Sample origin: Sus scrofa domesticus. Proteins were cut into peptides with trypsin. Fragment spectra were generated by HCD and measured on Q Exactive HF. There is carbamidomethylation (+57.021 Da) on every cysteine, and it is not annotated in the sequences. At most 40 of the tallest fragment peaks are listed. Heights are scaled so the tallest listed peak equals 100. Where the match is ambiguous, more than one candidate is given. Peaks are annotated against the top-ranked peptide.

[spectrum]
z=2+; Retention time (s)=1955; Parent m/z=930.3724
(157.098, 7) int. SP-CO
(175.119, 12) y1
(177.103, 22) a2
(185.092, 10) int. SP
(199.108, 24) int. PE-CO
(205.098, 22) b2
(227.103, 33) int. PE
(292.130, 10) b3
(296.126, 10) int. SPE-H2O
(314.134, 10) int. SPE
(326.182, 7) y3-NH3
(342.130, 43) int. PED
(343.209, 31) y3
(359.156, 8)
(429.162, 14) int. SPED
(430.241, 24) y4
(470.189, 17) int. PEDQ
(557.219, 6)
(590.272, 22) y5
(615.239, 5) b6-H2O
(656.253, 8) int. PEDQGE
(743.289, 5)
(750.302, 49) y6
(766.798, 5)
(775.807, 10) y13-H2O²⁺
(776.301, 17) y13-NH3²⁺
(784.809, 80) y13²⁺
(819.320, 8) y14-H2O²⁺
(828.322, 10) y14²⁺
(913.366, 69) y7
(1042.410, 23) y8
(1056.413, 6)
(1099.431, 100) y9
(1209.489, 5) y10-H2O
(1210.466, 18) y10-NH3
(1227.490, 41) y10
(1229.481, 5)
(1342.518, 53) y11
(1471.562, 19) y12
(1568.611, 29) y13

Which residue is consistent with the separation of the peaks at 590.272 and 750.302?
Gap: 160.030 | Match: cysteine (C) with carbamidomethylation | Residue mass: 160.031

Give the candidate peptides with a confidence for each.
- GFSPEDQGEYCCSPAR, very strong

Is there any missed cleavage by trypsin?
No missed cleavages.

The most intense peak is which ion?
m/z 1099.431, ion y9, the last 9 residues (GEYCCSPAR), charge 1+.